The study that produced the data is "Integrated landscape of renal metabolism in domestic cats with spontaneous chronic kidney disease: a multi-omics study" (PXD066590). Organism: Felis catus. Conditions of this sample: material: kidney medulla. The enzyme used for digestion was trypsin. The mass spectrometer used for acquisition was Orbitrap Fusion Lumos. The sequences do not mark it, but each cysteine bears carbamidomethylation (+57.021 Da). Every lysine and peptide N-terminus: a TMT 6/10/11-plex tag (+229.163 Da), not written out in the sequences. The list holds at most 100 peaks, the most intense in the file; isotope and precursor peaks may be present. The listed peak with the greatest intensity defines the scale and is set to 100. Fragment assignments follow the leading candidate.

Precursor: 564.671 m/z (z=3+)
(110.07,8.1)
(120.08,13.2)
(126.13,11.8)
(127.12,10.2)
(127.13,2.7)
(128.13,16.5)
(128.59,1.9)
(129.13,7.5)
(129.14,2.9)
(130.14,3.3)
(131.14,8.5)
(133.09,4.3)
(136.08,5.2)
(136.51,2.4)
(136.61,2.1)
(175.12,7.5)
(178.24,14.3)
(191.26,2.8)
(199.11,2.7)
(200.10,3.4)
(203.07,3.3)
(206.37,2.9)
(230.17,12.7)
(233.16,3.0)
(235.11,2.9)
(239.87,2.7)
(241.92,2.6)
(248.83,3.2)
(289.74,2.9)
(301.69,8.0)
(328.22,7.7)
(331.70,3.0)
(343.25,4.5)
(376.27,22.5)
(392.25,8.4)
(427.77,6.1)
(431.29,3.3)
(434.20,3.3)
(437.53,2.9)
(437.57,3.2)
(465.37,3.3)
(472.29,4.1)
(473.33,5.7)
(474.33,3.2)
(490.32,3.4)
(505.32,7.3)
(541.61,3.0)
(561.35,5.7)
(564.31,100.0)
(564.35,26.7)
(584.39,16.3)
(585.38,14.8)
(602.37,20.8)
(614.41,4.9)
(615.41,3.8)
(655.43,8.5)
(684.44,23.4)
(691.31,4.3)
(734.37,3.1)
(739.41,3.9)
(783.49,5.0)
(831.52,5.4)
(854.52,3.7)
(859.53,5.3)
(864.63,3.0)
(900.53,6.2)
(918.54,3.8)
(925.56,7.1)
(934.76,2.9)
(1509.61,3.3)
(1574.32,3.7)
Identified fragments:
m/z 120.08: imm(F)
m/z 126.13: reporter
m/z 127.12: reporter
m/z 127.13: reporter
m/z 128.13: reporter
m/z 129.13: reporter
m/z 129.14: reporter
m/z 130.14: reporter
m/z 131.14: reporter
m/z 230.17: intact tag
m/z 301.69: y3++
m/z 343.25: b1
m/z 376.27: y1
m/z 472.29: b2
m/z 505.32: y2
m/z 585.38: b3
m/z 602.37: y3
m/z 684.44: b4
m/z 831.52: b5
m/z 900.53: b6-H2O
m/z 918.54: b6
Putative peptide: IELVFSATPEK [very strong]
Modified residues: only the fixed ones
Elemental formula: C73[13C]8H132N14[15N]2O22
Monoisotopic mass: 1690.9911 Da
Intensity explained: 38%
Protein match: Tensin 3 (TNS3, A0ABI7X8N7)
Residues: 429-439
Species: Felis catus
Precursor neutral mass: 1690.991 Da
Order not fixed by the main ion series: A7-T8